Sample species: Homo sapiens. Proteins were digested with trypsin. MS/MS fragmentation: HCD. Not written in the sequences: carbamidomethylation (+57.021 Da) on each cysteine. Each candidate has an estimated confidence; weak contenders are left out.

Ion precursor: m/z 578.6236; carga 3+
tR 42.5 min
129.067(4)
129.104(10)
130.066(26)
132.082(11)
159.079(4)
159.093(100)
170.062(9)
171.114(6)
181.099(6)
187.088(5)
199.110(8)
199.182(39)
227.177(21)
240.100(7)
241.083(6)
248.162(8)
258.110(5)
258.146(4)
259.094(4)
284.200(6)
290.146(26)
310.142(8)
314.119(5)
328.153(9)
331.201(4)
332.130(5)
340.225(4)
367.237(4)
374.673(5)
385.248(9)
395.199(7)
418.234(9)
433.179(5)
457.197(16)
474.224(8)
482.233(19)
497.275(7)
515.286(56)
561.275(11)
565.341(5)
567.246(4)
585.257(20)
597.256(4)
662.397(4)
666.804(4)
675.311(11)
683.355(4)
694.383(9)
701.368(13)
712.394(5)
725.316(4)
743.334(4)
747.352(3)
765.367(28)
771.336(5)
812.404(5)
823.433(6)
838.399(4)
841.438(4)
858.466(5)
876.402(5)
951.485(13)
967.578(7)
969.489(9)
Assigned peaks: 129.104 y1-H2O | 159.079 int GT | 159.093 imm. W | 171.114 int LG | 181.099 int TP-H2O | 199.110 int TP | 199.182 a2 | 227.177 b2 | 240.100 int EQ-H2O | 241.083 int EE-H2O | 248.162 y2 | 258.110 int EQ | 258.146 y5-CH4SO(2+) | 259.094 int EE | 284.200 b3 | 290.146 y5(2+) | 310.142 int PTE-H2O | 314.119 int PSM[+15.9949]-H2O | 328.153 int PTE | 331.201 y3-CH4SO | 332.130 int PSM[+15.9949] | 367.237 b4-H2O | 374.673 y6-NH3(2+) | 385.248 b4 | 395.199 y3 | 418.234 y4-CH4SO | 433.179 int PSM[+15.9949]T | 457.197 int PTEE | 482.233 y4 | 515.286 y5-CH4SO | 561.275 y5-H2O | 565.341 b6-H2O | 585.257 int PTEEQ | 666.804 y11-NH3(2+) | 675.311 y11(2+) | 694.383 b7-H2O | 701.368 y6-CH4SO | 712.394 b7 | 747.352 y6-H2O | 765.367 y6 | 771.336 int PTEEQW | 823.433 b8-H2O | 841.438 b8 | 876.402 y7-NH3 | 951.485 b9-H2O | 969.489 b9
Sequence: LLGTPTEEQWPSM[+15.9949]TK
Certainty: 99%
Other candidates: none
Calculated monoisotopic mass: 1732.8342 Da
Precursor error: +8.5 ppm
Intensity explained: 83%
Precursor neutral mass: 1732.849 Da